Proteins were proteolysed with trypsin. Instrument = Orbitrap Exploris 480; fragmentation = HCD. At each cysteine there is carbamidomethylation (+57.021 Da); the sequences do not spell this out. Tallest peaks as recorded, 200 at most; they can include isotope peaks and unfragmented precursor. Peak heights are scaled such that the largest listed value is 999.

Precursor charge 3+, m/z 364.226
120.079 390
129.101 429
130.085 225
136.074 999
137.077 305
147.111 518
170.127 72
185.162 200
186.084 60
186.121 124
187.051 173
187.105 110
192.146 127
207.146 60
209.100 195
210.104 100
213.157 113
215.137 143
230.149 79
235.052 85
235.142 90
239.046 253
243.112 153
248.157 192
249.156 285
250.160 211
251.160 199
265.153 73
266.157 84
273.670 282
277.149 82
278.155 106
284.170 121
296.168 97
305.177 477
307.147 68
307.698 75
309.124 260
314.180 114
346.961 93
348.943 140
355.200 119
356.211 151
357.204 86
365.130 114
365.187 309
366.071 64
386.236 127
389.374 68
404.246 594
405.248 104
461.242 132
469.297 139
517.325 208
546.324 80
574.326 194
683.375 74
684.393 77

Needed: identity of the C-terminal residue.
It is lysine (K).

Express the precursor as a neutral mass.
Neutral mass: 1089.656 Da; formula: (m/z − 1.00728) × 3.

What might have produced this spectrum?
GKQFLIVGTK - near certain, 99%

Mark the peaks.
404.246 [y4], 147.111 [y1], 305.177 [y3], 129.101 [y1-H2O], 120.079 [Imm-F], 130.085 [y1-NH3], 517.325 [y5], 574.326 [b5], 248.157 [y2], 461.242 [b4], 386.236 [y4-H2O], 186.121 [b2], 314.180 [b3], 405.248 [y4 M+1], 296.168 [b3-H2O], 230.149 [y2-H2O]

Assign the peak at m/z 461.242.
m/z: 461.242 | Ion: b4 | Description: the first 4 residues (GKQF), charge 1+

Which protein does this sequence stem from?
Small ribosomal subunit protein uS2c (rps2, P56797), residues 68 to 77.

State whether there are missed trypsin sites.
Missed sites: 1, after K2.